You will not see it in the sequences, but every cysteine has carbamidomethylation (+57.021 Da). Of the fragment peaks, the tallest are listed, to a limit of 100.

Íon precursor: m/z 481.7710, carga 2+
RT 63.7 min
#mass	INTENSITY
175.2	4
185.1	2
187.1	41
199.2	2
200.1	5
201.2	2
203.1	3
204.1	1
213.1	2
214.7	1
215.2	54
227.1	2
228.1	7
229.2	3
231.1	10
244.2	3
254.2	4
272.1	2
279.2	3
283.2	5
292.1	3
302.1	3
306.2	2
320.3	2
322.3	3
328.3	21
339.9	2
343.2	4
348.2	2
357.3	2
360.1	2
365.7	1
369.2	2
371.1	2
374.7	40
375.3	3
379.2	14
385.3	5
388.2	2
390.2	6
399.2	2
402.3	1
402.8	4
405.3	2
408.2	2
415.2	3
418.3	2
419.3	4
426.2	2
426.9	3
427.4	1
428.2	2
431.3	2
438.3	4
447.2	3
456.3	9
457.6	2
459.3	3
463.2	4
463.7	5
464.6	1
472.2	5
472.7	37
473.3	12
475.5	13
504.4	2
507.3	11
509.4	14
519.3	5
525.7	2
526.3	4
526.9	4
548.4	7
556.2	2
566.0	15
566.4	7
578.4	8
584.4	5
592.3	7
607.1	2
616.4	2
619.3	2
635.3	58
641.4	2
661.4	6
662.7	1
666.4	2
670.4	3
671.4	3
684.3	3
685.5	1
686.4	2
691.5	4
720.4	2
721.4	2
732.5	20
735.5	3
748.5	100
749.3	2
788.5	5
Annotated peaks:
y1: 175.2
y2: 322.3
y3: 379.2
y4: 507.3
y5: 578.4
y6: 635.3
y7: 748.5
y7^2+: 374.7
b2: 215.2
b3: 328.3
b4: 385.3
b5: 456.3
b6: 584.4
b7: 641.4
b8: 788.5
b5-18: 438.3
b6-18: 566.4
a2: 187.1
parent-18^2+: 472.7
Possible peptides:
- TLLGAQGFR [very high]
Modifications: none | Calculated monoisotopic mass: 961.5345 Da | Share of listed intensity explained: 60% | Backbone bonds with an ion: 7 of 8 | Species: Prymnesium parvum | Precursor neutral mass: 961.527 Da

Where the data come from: The sample analysed here came from Prymnesium parvum. Conditions of this sample: strain: 12B1; material: lyophilized cell pellet; extract: tryptic peptides (urea/SDS lysate). The enzyme used for digestion was trypsin. Instrument = Orbitrap Fusion; fragmentation = CID. Expect fragment mass errors of up to 0.5 m/z.